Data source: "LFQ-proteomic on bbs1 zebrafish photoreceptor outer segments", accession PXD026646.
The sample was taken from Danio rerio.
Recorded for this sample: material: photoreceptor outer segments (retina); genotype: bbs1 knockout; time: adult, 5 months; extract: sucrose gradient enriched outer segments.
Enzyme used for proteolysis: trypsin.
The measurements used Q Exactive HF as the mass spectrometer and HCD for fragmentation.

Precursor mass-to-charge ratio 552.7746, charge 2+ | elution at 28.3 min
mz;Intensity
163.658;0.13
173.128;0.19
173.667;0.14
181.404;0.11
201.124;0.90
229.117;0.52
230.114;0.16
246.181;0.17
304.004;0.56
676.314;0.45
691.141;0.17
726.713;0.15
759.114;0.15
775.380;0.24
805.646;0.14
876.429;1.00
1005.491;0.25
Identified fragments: a2+ 201.124 | b2+ 229.117 | y2+ 246.181 | y6+ 676.314 | y7+ 775.380 | y8+ 876.429
Putative peptide: VETVDADEVK - very strong, 99%
PTMs: none; Calculated monoisotopic mass: 1103.5346 Da; Error: +0.0 ppm; Share of listed intensity explained: 60%; Backbone bonds with an ion: 4 of 9; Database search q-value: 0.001; Protein match: BTB (POZ) domain-containing 17a (btbd17a, A0A0R4IV61); Species: Danio rerio; Order not shown by the fragments: V1-E2, D5-E8, V9-K10